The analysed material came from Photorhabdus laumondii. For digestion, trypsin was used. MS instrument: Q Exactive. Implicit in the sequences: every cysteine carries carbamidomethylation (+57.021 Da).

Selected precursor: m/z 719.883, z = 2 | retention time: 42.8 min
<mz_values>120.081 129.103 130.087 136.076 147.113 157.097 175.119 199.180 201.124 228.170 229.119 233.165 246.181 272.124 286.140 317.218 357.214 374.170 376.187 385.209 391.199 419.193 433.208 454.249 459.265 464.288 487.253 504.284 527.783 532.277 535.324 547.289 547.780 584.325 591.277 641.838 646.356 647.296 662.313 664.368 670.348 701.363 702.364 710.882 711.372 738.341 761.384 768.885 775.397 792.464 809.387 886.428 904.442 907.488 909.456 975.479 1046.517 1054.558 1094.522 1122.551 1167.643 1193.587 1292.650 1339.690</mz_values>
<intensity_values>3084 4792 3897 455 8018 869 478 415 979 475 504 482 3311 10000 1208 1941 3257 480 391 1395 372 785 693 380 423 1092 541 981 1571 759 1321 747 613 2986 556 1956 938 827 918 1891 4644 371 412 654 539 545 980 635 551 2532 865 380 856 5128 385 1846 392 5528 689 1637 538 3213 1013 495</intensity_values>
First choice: VGDLFDKEAFAVK
How sure: confident, 99%
Could also be: none found
Mods: none | Molecular formula: C67H103N15O20 | Monoisotopic mass: 1437.7504 Da | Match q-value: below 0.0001
What each peak is:
| m/z | ion |
|---|---|
| 120.081 | imm. F |
| 129.103 | a2 |
| 130.087 | y1-NH3 |
| 147.113 | y1 |
| 157.097 | b2 |
| 201.124 | int(DL-CO) |
| 228.170 | y2-H2O |
| 229.119 | int(DL) |
| 246.181 | y2 |
| 272.124 | b3 |
| 286.140 | int(GDL) |
| 317.218 | y3 |
| 357.214 | a4 |
| 376.187 | int(DLF) |
| 385.209 | b4 |
| 391.199 | int(FDK) |
| 419.193 | int(EAFA) |
| 433.208 | int(GDLF) |
| 454.249 | y8(2+) |
| 464.288 | y4 |
| 504.284 | a5 |
| 527.783 | y9(2+) |
| 532.277 | b5 |
| 535.324 | y5 |
| 584.325 | y10(2+) |
| 641.838 | y11(2+) |
| 646.356 | y6-H2O |
| 664.368 | y6 |
| 670.348 | y12(2+) |
| 710.882 | precursor-H2O(2+) |
| 711.372 | precursor-NH3(2+) |
| 775.397 | b7 |
| 792.464 | y7 |
| 886.428 | b8-H2O |
| 904.442 | b8 |
| 907.488 | y8 |
| 975.479 | b9 |
| 1054.558 | y9 |
| 1122.551 | b10 |
| 1167.643 | y10 |
| 1193.587 | b11 |
| 1292.650 | b12 |
| 1339.690 | y12 |